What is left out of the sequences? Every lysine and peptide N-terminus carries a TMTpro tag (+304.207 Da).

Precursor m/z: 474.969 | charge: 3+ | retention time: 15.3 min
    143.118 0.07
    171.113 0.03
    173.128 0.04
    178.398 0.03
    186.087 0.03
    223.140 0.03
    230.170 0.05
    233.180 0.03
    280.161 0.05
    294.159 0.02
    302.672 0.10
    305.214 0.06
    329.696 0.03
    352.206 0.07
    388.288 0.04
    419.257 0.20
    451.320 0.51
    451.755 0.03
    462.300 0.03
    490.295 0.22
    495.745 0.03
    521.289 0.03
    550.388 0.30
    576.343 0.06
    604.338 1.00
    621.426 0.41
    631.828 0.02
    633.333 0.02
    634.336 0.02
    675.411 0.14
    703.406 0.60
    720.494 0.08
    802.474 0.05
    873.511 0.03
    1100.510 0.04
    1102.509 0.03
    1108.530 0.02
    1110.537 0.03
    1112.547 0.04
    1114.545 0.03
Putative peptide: NANVVAVK [99%]
Formula: C51[13C]14H113N13[15N]4O17
Theoretical neutral mass: 1421.8851 Da
Intensity explained: 82%
Species: Saccharomyces cerevisiae
Residues the ladder does not order: none
Ion assignments: internal-VA-CO = 143.12, internal-VA = 171.11, internal-AN = 186.09, whole tag = 305.21, b1 = 419.26, y1 = 451.32, a2 = 462.30, b2 = 490.30, y2 = 550.39, a3 = 576.34, b3 = 604.34, y3 = 621.43, a4 = 675.41, b4 = 703.41, y4 = 720.49, b5 = 802.47, b6 = 873.51

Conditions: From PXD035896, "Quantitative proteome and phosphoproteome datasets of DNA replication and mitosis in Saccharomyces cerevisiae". The specimen is from Saccharomyces cerevisiae. Cells harvested by centrifugation, rinsed with 20% TCA, digested, TMT-labelled and multiplexed; proteome and phosphopeptide-enriched fractions analysed on Orbitrap Fusion Lumos and Orbitrap Eclipse. Recorded for this sample: strain: W303; material: cells; genotype: wild type; medium: YEPD (yeast extract, peptone, glucose); method: TMT isobaric labelling. Proteins were digested with trypsin. Fragmentation by HCD.